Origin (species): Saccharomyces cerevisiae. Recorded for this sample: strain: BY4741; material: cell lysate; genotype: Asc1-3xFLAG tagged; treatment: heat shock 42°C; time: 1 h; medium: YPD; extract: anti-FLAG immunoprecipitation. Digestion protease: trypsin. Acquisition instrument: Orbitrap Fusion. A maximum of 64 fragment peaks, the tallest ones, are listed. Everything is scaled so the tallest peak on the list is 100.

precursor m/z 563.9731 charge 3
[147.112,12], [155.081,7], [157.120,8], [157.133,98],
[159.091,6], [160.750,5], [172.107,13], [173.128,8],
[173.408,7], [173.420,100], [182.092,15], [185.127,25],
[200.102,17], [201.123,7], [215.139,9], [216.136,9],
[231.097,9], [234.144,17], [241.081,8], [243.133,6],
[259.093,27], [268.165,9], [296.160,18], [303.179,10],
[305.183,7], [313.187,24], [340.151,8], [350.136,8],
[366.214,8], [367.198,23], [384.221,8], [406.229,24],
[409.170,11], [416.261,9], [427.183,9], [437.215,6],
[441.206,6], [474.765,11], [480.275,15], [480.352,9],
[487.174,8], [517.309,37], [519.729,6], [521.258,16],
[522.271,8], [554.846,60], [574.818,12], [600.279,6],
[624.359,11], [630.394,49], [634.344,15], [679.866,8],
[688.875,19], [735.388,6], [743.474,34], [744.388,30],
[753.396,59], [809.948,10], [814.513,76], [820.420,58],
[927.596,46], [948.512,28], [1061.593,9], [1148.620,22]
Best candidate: ALEEVSLKWIDTASK
Confidence in the match: firm
Modified residues: none
Matched intensity: 47%
Bonds covered: 14 of 14
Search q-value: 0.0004
From protein: Large ribosomal subunit protein uL3 (RPL3, P14126)
Protein positions: 350-364
Species: Saccharomyces cerevisiae
Neutral mass: 1688.897 Da
Order not fixed by the main ion series: none
What each peak is: 157.133 [a2] | 753.396 [y13^2+] | 820.420 [y7] | 744.388 [y13-H2O^2+] | 948.512 [y8] | 259.093 [int(EE)] | 185.127 [b2] | 406.229 [y4] | 1148.620 [y10] | 688.875 [y12^2+] | 296.160 [b3-H2O] | 234.144 [y2] | 521.258 [y5] | 634.344 [y6] | 574.818 [y10^2+] | 147.112 [y1] | 624.359 [y11^2+] | 474.765 [y8^2+] | 809.948 [y14^2+] | 215.139 [int(LE-CO)] | 1061.593 [y9] | 231.097 [int(EE-CO)] | 216.136 [y2-H2O] | 241.081 [int(EE-H2O)] | 173.128 [int(SL-CO)] | 679.866 [y12-H2O^2+] | 201.123 [int(SL)] | 305.183 [y3] | 243.133 [int(LE)] | 159.091 [imm. W]